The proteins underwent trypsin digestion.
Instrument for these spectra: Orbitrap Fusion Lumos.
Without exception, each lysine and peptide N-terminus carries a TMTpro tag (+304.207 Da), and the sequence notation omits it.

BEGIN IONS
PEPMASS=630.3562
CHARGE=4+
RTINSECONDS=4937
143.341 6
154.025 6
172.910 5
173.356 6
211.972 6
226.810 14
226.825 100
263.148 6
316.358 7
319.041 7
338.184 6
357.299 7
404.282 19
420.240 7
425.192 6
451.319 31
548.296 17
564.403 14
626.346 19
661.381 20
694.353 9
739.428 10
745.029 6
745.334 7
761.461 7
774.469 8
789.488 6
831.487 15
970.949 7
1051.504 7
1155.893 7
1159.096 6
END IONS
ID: DQLLGVIDPEQAENQIK 90%
PTMs: only the fixed ones | Backbone bonds with an ion: 7 of 16 | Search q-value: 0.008
Explained peaks: 420.240 (b1), 451.319 (y1), 548.296 (b2), 564.403 (y2), 661.381 (b3), 774.469 (b4), 831.487 (b5)